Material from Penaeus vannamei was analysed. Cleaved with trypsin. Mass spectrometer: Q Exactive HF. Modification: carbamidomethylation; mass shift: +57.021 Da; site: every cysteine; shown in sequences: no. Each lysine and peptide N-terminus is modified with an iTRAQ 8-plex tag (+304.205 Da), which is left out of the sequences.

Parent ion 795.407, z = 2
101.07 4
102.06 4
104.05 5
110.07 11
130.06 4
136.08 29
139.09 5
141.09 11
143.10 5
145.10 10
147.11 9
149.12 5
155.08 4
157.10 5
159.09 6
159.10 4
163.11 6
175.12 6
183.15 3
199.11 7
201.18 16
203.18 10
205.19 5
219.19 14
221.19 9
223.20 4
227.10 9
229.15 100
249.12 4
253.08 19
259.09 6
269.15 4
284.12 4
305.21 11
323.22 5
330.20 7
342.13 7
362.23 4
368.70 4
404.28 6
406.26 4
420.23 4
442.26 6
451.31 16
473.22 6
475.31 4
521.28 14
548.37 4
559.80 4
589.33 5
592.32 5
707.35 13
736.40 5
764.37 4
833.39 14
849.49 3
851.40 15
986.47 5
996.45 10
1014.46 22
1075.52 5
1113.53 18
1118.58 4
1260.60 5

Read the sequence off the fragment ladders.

Precursor record: m/z 795.407 | charge 2+ | neutral mass 1588.799 Da.

b ladder, read from the N-terminal end, beginning with a proton (1.007):
b1 406.26: +405.25 = T with the terminal +304.21
b2 521.28: +115.02 = D
b3 592.32: +71.04 = A
b4 707.35: +115.03 = D
b5 764.37: +57.02 = G
b6 851.40: +87.03 = S
b7 1014.46: +163.06 = Y
b8 1113.53: +99.07 = V
b9 1260.60: +147.07 = F
Step from the last b ion to MH+ less water: 311.20 = a gap of unknown composition

These steps get as far as TDADGSYVF(311.20 Da), leaving the gaps open.

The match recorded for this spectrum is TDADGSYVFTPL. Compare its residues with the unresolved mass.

Gap 311.20 -> TPL (311.185)
Its calculated mass is 1588.793 Da, and the precursor gives 1588.799.

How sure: confident
Assignments: 229.15 -> y2 | 330.20 -> y3 | 406.26 -> b1 | 521.28 -> b2 | 592.32 -> b3 | 707.35 -> b4 | 764.37 -> b5 | 851.40 -> b6 | 1014.46 -> b7 | 1113.53 -> b8 | 1260.60 -> b9 | 833.39 -> b6-H2O | 996.45 -> b7-H2O | 986.47 -> a7 | 199.11 -> int(TP) | 249.12 -> int(FT) | 136.08 -> imm Y